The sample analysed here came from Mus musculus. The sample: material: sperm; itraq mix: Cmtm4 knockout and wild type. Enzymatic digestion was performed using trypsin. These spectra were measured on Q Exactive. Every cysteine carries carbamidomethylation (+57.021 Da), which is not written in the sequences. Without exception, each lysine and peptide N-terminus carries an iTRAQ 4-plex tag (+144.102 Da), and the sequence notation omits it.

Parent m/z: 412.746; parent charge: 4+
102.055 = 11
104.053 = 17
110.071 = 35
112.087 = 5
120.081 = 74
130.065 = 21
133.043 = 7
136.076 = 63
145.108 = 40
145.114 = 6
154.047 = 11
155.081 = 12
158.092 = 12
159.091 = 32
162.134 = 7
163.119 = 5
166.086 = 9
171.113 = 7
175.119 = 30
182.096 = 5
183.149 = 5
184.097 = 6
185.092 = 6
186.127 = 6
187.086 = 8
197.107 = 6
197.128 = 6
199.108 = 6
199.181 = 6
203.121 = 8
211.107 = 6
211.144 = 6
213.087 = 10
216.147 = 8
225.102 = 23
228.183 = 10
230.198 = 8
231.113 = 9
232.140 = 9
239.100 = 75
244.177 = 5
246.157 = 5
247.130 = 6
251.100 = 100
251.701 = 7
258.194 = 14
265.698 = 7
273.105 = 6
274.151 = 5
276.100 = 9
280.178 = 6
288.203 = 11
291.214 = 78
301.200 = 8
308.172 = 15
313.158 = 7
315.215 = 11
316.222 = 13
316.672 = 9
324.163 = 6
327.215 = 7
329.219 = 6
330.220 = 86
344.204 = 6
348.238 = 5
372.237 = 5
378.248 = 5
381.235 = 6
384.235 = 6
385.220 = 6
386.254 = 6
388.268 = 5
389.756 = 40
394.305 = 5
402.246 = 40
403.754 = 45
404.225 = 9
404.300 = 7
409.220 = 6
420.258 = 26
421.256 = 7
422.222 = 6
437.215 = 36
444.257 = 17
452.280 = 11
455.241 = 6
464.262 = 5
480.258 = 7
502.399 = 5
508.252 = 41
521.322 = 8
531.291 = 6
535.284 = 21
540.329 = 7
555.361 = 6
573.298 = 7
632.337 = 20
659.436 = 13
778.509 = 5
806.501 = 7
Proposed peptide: KIEFPLPDEK
Match confidence: 0.98
PTMs: only the fixed ones
Elemental formula: C69[13C]9H126N15[15N]3O20
Calculated mass: 1646.9609 Da
Explained intensity: 33%
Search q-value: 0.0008
Protein's organism: Mus musculus
Neutral mass: 1646.955 Da
Residues whose order the peaks leave open: K1-I2
Peaks accounted for:
  102.055 E immonium
  120.081 F immonium
  145.108 intact tag
  265.698 b2++
  291.214 y1
  316.672 y4++
  330.220 b3++
  402.246 y2-H2O
  403.754 b4++
  420.258 y2
  452.280 b5++
  502.399 a2
  535.284 y3
  632.337 y4
  659.436 b3
  778.509 a4
  806.501 b4